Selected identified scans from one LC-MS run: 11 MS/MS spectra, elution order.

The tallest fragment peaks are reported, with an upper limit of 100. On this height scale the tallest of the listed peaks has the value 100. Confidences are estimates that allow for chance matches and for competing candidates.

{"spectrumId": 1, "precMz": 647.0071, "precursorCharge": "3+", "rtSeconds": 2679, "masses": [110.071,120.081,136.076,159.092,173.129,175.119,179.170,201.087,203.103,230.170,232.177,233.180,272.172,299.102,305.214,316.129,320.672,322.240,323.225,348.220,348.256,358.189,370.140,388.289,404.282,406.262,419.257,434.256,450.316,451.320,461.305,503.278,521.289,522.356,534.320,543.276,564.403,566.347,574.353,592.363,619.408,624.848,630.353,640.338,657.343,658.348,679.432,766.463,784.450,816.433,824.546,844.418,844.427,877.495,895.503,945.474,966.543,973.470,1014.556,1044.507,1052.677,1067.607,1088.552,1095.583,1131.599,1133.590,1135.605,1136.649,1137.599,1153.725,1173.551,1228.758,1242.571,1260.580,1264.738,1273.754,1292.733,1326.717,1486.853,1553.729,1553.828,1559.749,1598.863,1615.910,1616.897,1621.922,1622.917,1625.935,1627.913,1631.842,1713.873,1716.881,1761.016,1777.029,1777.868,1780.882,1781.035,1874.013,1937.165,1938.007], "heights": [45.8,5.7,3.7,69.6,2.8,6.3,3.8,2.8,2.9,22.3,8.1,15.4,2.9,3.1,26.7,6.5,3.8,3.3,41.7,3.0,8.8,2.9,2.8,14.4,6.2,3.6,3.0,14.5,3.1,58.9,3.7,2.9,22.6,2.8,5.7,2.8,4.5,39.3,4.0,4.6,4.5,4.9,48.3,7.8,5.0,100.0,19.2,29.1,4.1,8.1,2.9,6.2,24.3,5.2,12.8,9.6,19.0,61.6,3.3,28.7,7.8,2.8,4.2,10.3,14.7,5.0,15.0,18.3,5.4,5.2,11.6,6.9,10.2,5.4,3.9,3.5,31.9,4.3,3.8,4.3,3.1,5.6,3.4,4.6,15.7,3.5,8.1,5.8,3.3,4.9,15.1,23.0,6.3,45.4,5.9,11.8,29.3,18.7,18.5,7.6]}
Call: [+304.2071]-ESHWEAESLDK[+304.2071]
Match probability: 99%
Runners-up: none
Precursor error: +0.8 ppm
Bonds covered: 10 of 10
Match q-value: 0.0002
Order not shown by the fragments: none
Annotation:
110.07	imm(H)
159.09	imm(W)
201.09	internal EA
305.21	tag ion
316.13	internal WE
320.67	b3-H2O++
406.26	a1
434.26	b1
451.32	y1
503.28	b2-H2O
521.29	b2
566.35	y2
630.35	a3
640.34	b3-H2O
658.35	b3
679.43	y3
766.46	y4
816.43	a4
844.43	b4
877.50	y5-H2O
895.50	y5
945.47	a5
966.54	y6
973.47	b5
1044.51	b6
1095.58	y7
1173.55	b7
1242.57	b8-H2O
1260.58	b8

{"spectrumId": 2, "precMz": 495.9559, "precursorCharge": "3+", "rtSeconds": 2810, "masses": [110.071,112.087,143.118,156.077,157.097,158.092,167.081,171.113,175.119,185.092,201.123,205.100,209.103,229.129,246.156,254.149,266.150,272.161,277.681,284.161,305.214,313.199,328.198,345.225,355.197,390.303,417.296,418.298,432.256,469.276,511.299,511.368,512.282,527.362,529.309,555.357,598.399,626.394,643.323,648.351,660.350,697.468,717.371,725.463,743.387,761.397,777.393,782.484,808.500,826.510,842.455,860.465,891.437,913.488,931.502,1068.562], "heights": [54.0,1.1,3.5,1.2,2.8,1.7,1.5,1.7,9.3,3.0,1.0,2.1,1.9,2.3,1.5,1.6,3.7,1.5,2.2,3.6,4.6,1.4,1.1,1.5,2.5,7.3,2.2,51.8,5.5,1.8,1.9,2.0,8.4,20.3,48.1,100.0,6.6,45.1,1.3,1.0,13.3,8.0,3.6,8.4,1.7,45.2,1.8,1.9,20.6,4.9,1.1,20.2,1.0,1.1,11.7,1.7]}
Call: [+304.2071]-LHAVTMPSVAR
Match probability: 99%
Runners-up: none
Precursor error: +0.0 ppm
Bonds covered: 10 of 10
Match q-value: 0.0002
Order not shown by the fragments: none
Annotation:
110.07	imm(H)
112.09	imm(R-NH3)
143.12	internal AV-CO
157.10	internal PS-CO
158.09	y1-NH3
167.08	internal PS-H2O
171.11	internal AV
175.12	y1
185.09	internal PS
201.12	internal VT
209.10	internal HA
229.13	y2-NH3
246.16	y2
254.15	internal AVT-H2O
266.15	internal PSV-H2O
272.16	internal AVT
284.16	internal PSV
305.21	tag ion
328.20	y3-NH3
345.23	y3
355.20	internal PSVA
390.30	a1
418.30	b1
432.26	y4
511.30	y5-H2O
512.28	y5-NH3
527.36	a2
529.31	y5
555.36	b2
598.40	a3
626.39	b3
643.32	y6-NH3
660.35	y6
697.47	a4
725.46	b4
743.39	y7-H2O
761.40	y7
808.50	b5-H2O
826.51	b5
842.46	y8-H2O
860.47	y8
913.49	y9-H2O
931.50	y9
1068.56	y10

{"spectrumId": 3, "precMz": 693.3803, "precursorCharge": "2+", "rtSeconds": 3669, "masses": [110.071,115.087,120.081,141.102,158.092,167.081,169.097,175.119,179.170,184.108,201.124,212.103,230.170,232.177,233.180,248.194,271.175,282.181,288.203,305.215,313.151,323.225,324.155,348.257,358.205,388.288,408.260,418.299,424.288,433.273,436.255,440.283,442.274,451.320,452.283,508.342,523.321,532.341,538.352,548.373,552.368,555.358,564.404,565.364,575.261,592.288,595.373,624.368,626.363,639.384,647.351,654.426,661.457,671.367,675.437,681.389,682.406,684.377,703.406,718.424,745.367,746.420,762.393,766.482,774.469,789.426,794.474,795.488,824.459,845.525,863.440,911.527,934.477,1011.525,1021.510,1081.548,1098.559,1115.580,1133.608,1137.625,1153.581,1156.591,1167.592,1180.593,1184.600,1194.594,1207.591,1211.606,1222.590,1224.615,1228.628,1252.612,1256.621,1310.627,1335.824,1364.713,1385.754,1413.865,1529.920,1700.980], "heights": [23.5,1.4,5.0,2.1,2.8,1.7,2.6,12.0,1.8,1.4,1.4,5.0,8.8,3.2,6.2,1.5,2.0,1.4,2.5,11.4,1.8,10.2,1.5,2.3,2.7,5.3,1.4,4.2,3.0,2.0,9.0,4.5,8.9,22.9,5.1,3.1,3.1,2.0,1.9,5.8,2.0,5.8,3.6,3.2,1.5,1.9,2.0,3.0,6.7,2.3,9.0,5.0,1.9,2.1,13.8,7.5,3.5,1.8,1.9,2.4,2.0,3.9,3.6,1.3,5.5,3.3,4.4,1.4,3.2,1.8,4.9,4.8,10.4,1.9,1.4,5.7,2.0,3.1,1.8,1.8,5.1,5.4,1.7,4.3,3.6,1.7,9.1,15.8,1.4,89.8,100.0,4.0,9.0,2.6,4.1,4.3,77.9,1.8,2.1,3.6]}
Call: [+304.2071]-FATGLGC[+57.0215]SLR
Match probability: 90%
Runners-up: none
Precursor error: +0.2 ppm
Bonds covered: 8 of 9
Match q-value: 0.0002
Order not shown by the fragments: G6-C7
Annotation:
120.08	imm(F)
158.09	y1-NH3
175.12	y1
271.18	y2-NH3
288.20	y2
305.22	tag ion
358.21	y3-NH3
424.29	a1
452.28	b1
523.32	b2
575.26	y5-NH3
592.29	y5
624.37	b3
681.39	b4
684.38	precursor-H2O++
745.37	y7-NH3
762.39	y7
766.48	a5
794.47	b5
863.44	y8
934.48	y9
1011.53	b7
1098.56	b8
1385.75	precursor

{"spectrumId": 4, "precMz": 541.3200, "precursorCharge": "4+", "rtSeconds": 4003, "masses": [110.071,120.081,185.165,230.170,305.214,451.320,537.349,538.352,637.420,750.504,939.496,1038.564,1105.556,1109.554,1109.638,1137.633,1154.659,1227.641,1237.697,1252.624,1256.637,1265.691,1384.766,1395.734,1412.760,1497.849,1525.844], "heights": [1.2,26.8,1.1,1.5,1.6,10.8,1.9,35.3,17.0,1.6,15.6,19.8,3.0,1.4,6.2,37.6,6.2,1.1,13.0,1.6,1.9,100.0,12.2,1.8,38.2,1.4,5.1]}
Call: [+304.2071]-HRPEDVVQFLVSK[+304.2071]
Match probability: 99%
Runners-up: none
Precursor error: +0.2 ppm
Bonds covered: 8 of 12
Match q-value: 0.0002
Order not shown by the fragments: H1-D5
Annotation:
110.07	imm(H)
120.08	imm(F)
305.21	tag ion
451.32	y1
538.35	y2
637.42	y3
750.50	y4
939.50	b5
1038.56	b6
1109.64	a7
1137.63	b7
1237.70	a8
1265.69	b8
1384.77	a9
1395.73	b9-NH3
1412.76	b9
1497.85	a10
1525.84	b10

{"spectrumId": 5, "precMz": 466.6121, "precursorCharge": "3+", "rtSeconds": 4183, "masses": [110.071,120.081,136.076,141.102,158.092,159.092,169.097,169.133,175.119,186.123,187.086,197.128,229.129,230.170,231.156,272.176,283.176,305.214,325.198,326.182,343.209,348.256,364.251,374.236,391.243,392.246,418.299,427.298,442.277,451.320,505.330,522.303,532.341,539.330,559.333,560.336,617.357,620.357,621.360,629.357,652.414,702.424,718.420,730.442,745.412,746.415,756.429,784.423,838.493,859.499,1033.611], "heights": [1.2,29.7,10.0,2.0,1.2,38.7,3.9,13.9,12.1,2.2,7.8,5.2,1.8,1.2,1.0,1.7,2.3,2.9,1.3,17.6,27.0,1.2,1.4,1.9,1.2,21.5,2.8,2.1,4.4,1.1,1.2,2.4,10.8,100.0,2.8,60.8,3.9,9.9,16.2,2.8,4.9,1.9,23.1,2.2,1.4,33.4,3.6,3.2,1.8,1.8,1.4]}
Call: [+304.2071]-SPAWIPVPAR
Match probability: 99%
Runners-up: none
Precursor error: -0.5 ppm
Bonds covered: 7 of 9
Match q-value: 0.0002
Order not shown by the fragments: P2-A3, P8-A9
Annotation:
141.10	internal PA-CO
158.09	y1-NH3
159.09	imm(W)
169.10	internal PA
169.13	internal PV-CO
175.12	y1
197.13	internal PV
229.13	y2-NH3
305.21	tag ion
325.20	y3-H2O
326.18	y3-NH3
343.21	y3
364.25	a1
392.25	b1
442.28	y4
522.30	y5-NH3
532.34	a3
539.33	y5
560.34	b3
652.41	y6
718.42	a4
746.42	b4
838.49	y7
859.50	b5

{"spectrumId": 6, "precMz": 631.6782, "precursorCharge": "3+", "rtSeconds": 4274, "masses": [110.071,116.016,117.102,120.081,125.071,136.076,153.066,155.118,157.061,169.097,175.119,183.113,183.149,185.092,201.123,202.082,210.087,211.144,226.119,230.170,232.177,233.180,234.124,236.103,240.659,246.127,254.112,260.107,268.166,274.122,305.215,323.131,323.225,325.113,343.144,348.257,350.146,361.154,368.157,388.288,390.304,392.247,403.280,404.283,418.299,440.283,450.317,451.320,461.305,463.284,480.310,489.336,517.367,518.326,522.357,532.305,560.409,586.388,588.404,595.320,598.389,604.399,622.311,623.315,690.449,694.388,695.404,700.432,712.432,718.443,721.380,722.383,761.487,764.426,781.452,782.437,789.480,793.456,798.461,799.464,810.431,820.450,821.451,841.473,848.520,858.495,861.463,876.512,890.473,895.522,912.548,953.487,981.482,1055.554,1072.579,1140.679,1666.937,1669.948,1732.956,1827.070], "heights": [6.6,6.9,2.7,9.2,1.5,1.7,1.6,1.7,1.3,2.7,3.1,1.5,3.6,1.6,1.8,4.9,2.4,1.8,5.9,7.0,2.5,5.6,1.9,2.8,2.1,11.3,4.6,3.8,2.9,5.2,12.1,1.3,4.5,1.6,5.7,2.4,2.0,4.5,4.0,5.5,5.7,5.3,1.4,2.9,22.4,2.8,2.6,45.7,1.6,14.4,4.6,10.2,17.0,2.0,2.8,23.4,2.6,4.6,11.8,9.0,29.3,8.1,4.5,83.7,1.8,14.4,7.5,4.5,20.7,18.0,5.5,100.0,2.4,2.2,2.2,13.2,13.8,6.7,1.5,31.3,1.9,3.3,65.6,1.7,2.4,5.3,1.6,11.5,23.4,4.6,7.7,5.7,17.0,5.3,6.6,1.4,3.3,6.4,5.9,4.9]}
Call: [+304.2071]-SAC[+57.0215]VVC[+57.0215]LSNFK[+304.2071]
Match probability: 99%
Runners-up: none
Precursor error: -0.9 ppm
Bonds covered: 10 of 10
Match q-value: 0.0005
Order not shown by the fragments: none
Annotation:
120.08	imm(F)
183.11	internal LS-H2O
201.12	internal LS
202.08	internal SN
246.13	internal C[+57.0215]L-CO
260.11	internal C[+57.0215]V
274.12	internal C[+57.0215]L
305.22	tag ion
343.14	internal C[+57.0215]LS-H2O
361.15	internal C[+57.0215]LS
392.25	b1
451.32	y1
463.28	b2
595.32	a3
598.39	y2
623.32	b3
694.39	a4
695.40	y3-NH3
712.43	y3
722.38	b4
781.45	y4-H2O
782.44	y4-NH3
793.46	a5
799.46	y4
821.45	b5
895.52	y5-NH3
912.55	y5
953.49	a6
981.48	b6
1055.55	y6-NH3
1072.58	y6

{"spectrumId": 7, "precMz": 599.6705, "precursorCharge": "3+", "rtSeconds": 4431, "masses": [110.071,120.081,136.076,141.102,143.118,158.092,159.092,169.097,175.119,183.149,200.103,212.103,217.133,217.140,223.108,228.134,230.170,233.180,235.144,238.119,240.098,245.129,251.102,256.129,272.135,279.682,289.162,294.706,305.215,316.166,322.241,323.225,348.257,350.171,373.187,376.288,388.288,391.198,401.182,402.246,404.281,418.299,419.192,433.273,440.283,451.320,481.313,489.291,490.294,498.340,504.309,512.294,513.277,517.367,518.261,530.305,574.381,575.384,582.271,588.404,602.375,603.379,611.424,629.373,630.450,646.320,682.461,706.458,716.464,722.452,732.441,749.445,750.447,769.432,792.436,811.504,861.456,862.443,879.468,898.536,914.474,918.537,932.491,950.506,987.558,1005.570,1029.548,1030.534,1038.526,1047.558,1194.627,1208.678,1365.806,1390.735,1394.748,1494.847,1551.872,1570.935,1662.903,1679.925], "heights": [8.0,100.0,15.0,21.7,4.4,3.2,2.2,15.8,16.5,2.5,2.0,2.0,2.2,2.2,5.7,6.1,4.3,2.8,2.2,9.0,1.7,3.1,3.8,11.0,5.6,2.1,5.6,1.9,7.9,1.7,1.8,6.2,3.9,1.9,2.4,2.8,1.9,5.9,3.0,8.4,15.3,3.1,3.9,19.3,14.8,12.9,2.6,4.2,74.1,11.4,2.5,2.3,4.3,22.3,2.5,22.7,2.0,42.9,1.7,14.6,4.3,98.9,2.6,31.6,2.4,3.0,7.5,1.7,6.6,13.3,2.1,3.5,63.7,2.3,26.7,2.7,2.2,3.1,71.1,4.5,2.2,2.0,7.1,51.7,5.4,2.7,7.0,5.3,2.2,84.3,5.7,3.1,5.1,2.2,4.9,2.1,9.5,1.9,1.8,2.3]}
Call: [+304.2071]-QGIFPASYVQINR
Match probability: 99%
Runners-up: none
Precursor error: -0.5 ppm
Bonds covered: 12 of 12
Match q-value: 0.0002
Order not shown by the fragments: none
Annotation:
120.08	imm(F)
136.08	imm(Y)
141.10	internal PA-CO
158.09	y1-NH3
169.10	internal PA
175.12	y1
217.13	internal FP-CO
223.11	internal SY-CO
228.13	internal VQ
238.12	internal PAS-H2O
245.13	internal FP
251.10	internal SY
256.13	internal PAS
272.14	y2-NH3
289.16	y2
305.22	tag ion
316.17	internal FPA
350.17	internal SYV
391.20	internal YVQ
402.25	y3
419.19	internal PASY
433.27	b1
490.29	b2
512.29	y4-H2O
513.28	y4-NH3
518.26	internal PASYV
530.31	y4
575.38	a3
603.38	b3
629.37	y5
646.32	internal PASYVQ
722.45	a4
732.44	b4-H2O
750.45	b4
792.44	y6
861.46	y7-H2O
862.44	y7-NH3
879.47	y7
918.54	b6
932.49	y8-H2O
950.51	y8
987.56	b7-H2O
1005.57	b7
1029.55	y9-H2O
1030.53	y9-NH3
1047.56	y9
1194.63	y10

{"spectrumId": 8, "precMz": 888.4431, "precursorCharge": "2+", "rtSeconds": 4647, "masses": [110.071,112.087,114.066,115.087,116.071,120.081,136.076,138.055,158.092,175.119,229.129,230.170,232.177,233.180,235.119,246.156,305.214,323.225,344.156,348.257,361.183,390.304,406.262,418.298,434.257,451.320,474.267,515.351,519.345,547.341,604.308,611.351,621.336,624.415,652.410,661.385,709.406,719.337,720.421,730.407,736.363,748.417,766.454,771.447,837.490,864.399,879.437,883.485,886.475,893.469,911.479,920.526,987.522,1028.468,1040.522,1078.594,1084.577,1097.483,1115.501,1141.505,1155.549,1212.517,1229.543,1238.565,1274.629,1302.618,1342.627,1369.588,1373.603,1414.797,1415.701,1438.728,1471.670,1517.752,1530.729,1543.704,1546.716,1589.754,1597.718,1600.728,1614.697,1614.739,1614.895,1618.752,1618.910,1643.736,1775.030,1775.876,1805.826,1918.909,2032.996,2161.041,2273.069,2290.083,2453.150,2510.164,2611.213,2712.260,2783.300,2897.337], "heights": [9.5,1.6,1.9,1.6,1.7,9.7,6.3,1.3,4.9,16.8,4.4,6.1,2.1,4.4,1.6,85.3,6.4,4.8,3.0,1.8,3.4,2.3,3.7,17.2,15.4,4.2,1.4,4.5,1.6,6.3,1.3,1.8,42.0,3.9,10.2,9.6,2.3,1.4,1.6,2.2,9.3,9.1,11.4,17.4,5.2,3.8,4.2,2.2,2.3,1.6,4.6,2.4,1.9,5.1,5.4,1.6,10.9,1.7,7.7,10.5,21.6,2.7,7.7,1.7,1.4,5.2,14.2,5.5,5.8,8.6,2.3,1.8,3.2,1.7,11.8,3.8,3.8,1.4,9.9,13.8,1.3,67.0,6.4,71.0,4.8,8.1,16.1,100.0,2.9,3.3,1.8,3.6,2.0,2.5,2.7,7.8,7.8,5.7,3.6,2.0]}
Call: [+304.2071]-ELNSYEDFLDAR
Match probability: 99%
Runners-up: none
Precursor error: +1.0 ppm
Bonds covered: 11 of 11
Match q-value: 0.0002
Order not shown by the fragments: none
Annotation:
112.09	imm(R-NH3)
120.08	imm(F)
136.08	imm(Y)
158.09	y1-NH3
175.12	y1
229.13	y2-NH3
246.16	y2
305.21	tag ion
344.16	y3-NH3
361.18	y3
406.26	a1
434.26	b1
474.27	y4
519.35	a2
547.34	b2
604.31	y5-NH3
621.34	y5
661.39	b3
719.34	y6-NH3
720.42	a4
730.41	b4-H2O
736.36	y6
748.42	b4
879.44	precursor-H2O++
883.49	a5
893.47	b5-H2O
911.48	b5
1028.47	y8
1040.52	b6
1097.48	y9-H2O
1115.50	y9
1155.55	b7
1212.52	y10-NH3
1229.54	y10
1274.63	a8
1302.62	b8
1342.63	y11
1415.70	b9
1530.73	b10
1775.88	precursor

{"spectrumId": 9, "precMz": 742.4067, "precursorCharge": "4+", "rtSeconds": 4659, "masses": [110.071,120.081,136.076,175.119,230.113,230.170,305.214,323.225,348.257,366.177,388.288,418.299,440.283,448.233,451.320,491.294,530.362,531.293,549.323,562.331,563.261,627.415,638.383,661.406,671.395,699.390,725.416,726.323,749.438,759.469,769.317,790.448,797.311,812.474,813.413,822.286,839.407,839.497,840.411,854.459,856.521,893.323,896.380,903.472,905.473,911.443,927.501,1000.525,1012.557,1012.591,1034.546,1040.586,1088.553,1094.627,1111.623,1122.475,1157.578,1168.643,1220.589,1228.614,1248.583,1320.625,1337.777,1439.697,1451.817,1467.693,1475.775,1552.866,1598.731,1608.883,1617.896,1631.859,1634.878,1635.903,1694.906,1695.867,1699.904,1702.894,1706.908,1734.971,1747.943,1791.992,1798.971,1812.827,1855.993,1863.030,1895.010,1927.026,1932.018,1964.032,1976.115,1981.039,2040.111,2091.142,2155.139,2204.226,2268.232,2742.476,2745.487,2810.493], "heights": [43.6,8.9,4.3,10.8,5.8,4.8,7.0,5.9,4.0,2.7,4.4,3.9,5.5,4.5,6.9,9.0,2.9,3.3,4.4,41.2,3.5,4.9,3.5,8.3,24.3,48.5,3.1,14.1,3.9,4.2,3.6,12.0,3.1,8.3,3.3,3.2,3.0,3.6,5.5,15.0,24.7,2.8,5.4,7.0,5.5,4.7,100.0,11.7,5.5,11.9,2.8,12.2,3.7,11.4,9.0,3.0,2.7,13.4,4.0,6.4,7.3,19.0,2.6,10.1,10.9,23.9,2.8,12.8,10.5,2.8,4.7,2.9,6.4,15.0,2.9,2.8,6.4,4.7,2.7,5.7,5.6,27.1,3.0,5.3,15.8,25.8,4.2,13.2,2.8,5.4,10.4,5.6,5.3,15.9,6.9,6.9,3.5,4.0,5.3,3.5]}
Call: [+304.2071]-WAHLDIAGVM[+15.9949]TNK[+304.2071]DEIPYLR
Match probability: 99%
Runners-up: none
Precursor error: -0.1 ppm
Bonds covered: 16 of 19
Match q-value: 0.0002
Order not shown by the fragments: I16-L19
Annotation:
110.07	imm(H)
136.08	imm(Y)
175.12	y1
305.21	tag ion
366.18	internal HLD
491.29	b1
531.29	y4-NH3
562.33	b2
661.41	y5
671.40	a3
699.39	b3
790.45	y6
812.47	b4
905.47	y7
927.50	b5
1012.59	a6
1040.59	b6
1111.62	b7
1168.64	b8
1337.78	y8
1451.82	y9
1552.87	y10
1635.90	y11-CH4SO
1699.90	y11
1734.97	y12-CH4SO
1791.99	y13-CH4SO
1798.97	y12
1855.99	y13
1863.03	y14-CH4SO
1927.03	y14
1976.12	y15-CH4SO
2040.11	y15
2091.14	y16-CH4SO
2155.14	y16
2204.23	y17-CH4SO
2268.23	y17

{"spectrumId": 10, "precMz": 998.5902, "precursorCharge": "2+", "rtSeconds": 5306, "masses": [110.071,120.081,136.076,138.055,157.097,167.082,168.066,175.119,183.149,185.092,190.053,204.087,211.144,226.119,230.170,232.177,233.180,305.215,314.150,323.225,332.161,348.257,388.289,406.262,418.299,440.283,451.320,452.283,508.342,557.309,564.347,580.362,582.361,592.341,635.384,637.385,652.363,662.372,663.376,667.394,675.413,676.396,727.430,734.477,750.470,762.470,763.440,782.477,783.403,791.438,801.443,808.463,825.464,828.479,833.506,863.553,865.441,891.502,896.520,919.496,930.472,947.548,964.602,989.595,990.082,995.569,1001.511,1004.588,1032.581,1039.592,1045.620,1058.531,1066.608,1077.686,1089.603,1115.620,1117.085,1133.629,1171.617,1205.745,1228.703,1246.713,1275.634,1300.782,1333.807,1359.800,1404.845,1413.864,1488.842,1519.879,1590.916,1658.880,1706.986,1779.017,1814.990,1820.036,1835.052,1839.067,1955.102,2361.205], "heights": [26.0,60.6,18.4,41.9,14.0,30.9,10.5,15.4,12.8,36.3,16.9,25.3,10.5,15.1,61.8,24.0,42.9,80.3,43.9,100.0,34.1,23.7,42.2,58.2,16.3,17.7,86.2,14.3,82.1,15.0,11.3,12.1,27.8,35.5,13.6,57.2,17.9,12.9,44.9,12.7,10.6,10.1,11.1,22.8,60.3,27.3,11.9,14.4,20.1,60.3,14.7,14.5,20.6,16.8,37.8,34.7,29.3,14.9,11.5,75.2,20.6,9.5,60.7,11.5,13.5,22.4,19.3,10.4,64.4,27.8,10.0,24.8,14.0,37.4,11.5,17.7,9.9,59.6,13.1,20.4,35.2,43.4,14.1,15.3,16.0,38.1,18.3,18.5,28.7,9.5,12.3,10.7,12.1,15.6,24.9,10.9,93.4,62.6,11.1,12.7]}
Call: [+304.2071]-TWAQQLTLLEGK[+304.2071]
Match probability: 99%
Runners-up: none
Precursor error: +0.4 ppm
Bonds covered: 11 of 11
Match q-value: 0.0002
Order not shown by the fragments: none
Annotation:
305.22	tag ion
406.26	b1
451.32	y1
508.34	y2
564.35	a2
592.34	b2
635.38	a3
637.39	y3
663.38	b3
750.47	y4
763.44	a4
791.44	b4
863.55	y5
891.50	a5
919.50	b5
964.60	y6
989.60	precursor-H2O++
990.08	precursor-NH3++
1004.59	a6
1032.58	b6
1077.69	y7
1115.62	b7-H2O
1133.63	b7
1205.75	y8
1228.70	b8-H2O
1246.71	b8
1333.81	y9
1359.80	b9
1404.85	y10
1488.84	b10
1590.92	y11

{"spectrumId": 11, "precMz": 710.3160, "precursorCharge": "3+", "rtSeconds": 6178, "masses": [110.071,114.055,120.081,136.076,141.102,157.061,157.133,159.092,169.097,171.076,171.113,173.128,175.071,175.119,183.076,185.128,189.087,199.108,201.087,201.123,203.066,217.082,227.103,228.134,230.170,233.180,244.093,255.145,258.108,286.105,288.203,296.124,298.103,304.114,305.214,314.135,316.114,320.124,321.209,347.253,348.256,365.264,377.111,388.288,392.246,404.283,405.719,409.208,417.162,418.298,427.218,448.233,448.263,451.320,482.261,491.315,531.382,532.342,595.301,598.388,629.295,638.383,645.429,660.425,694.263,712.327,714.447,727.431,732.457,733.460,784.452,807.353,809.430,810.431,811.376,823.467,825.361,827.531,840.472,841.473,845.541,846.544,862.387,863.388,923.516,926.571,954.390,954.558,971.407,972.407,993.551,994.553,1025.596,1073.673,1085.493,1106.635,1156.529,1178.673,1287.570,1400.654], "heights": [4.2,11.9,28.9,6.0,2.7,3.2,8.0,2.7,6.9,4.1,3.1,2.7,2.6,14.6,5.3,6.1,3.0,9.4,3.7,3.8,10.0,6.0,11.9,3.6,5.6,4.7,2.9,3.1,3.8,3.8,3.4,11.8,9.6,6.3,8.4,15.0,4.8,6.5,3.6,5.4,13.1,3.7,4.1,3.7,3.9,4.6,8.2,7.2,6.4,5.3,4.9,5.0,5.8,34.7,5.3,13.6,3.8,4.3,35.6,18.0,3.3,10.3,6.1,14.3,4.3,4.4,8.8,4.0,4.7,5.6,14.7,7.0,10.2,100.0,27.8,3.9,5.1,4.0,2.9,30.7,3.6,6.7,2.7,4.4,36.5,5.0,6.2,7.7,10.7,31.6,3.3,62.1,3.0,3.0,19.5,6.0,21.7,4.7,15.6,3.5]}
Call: [+42.0106]-ASDTPESLMALC[+57.0215]TDFC[+57.0215]LR
Match probability: 99%
Runners-up: none
Precursor error: -0.6 ppm
Bonds covered: 10 of 17
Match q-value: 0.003
Order not shown by the fragments: P5-L11, T13-D14
Annotation:
114.06	b1
120.08	imm(F)
175.12	y1
183.08	b2-H2O
201.09	b2
288.20	y2
298.10	b3-H2O
316.11	b3
417.16	b4
448.23	y3
595.30	y4
811.38	y6
825.36	b8-H2O
971.41	y7

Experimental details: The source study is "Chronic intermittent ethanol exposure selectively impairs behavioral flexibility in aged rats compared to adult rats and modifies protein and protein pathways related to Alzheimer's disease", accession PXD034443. The sample analysed here came from Rattus norvegicus. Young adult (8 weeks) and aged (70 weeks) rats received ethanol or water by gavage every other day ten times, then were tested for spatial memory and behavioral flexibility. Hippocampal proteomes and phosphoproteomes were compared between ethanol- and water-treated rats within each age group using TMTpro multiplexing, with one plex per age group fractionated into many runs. Recorded for this sample: material: hippocampus; time: aged (70 weeks old at start); tmt mix: ethanol gavage and water gavage rats; fraction: 14. Protein digestion was performed with trypsin. Instrument: Q Exactive HF.